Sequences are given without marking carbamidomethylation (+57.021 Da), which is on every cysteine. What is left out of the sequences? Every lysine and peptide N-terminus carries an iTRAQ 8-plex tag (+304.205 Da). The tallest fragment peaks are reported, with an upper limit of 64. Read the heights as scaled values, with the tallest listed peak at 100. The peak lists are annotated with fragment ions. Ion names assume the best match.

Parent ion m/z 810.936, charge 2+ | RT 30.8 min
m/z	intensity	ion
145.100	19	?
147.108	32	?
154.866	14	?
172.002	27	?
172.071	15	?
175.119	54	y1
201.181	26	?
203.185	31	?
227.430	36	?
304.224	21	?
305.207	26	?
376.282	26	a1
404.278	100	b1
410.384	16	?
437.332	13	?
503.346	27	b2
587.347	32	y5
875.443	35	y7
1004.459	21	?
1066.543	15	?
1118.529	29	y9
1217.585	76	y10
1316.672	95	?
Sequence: VVNEQCPTITR
Conf.: 0.99
Bond coverage: 5 of 10 | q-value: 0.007 | Order not shown by the fragments: N3-E4, Q5-C6, P7-T10

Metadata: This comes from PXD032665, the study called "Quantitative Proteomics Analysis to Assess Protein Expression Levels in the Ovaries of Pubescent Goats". The sample was taken from Capra hircus. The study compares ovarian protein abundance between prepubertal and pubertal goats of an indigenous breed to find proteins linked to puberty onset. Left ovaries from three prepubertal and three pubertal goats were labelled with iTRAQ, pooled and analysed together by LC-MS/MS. Experimental condition: strain: Anhui white goat; material: ovary; itraq mix: prepubertal and pubertal ovaries. Peptides were generated by digestion with trypsin. The measurements were made on Q Exactive HF.